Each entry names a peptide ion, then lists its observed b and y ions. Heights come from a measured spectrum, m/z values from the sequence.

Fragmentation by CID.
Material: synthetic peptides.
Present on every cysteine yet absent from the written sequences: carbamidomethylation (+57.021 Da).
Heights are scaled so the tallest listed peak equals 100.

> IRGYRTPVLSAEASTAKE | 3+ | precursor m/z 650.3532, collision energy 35
270.192	2	b2
276.155	4	y2
327.214	4	b3
347.193	2	y3
374.217	6	b6++
403.698	2	y8++
447.214	7	y9++
448.240	6	y4
472.277	5	b8++
490.277	3	b4
503.756	8	y10++
528.819	13	b9++
535.272	13	y5
553.290	2	y11++
572.335	26	b10++
601.817	36	y12++
606.309	33	y6
607.854	26	b11++
672.375	17	b12++
707.894	20	b13++
730.391	10	y14++
735.352	31	y7
747.426	12	b6
751.410	22	b14++
801.934	8	b15++
806.389	23	y8
811.923	32	y15++
837.452	30	b16++
840.434	24	y16++
844.479	7	b7
893.421	15	y9
901.500	100	b17++
918.484	5	y17++
943.547	5	b8
1006.505	3	y10
1056.631	5	b9
1143.663	2	b10

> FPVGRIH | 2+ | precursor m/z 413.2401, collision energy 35
156.077	10	y1
245.128	13	b2
269.161	1	y2
291.180	10	y5++
335.705	1	b6++
339.706	100	y6++
344.197	18	b3
401.218	4	b4
425.262	1	y3
482.283	25	y4
557.319	1	b5
581.352	38	y5
670.404	7	b6
678.405	5	y6

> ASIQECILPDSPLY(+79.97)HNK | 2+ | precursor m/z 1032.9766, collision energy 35
398.215	2	y3
400.219	1	b4
527.224	2	y8++
529.262	2	b5
632.292	1	y10++
641.244	3	y4
689.292	2	b6
754.328	2	y5
768.849	4	y12++
802.376	7	b7
833.371	3	y13++
851.381	9	y6
897.400	15	y14++
902.902	3	b15++
915.460	15	b8
938.413	34	y7
953.942	3	y15++
959.924	5	b16++
997.458	4	y16++
1012.513	3	b9
1053.440	6	y8
1127.540	7	b10
1150.493	100	y9
1214.572	3	b11
1263.577	24	y10
1376.661	6	y11
1424.709	3	b13
1536.692	3	y12
1665.734	1	y13
1667.739	2	b14
1804.798	2	b15

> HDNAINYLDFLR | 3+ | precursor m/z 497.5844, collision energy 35
175.119	2	y1
276.132	16	b5++
288.203	3	y2
332.195	12	y5++
333.154	10	b6++
413.727	16	y6++
414.685	80	b7++
435.271	17	y3
438.173	28	b4
470.748	100	y7++
528.741	6	b9++
550.298	100	y4
551.257	56	b5
602.275	5	b10++
658.817	9	b11++
663.382	43	y5
665.300	38	b6
826.446	14	y6
828.363	29	b7
940.489	16	y7
941.448	7	b8

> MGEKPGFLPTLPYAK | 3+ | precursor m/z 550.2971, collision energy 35
318.112	1	b3
374.178	2	b7++
395.229	100	y7++
430.720	58	b8++
446.207	2	b4
451.771	5	y8++
478.266	8	y4
479.247	6	b9++
529.771	2	b10++
543.260	1	b5
586.313	3	b11++
591.350	4	y5
666.390	1	y12++
692.398	6	y6
730.911	4	y13++
747.349	13	b7
751.889	1	b14++
759.422	30	y14++
789.451	50	y7
860.433	42	b8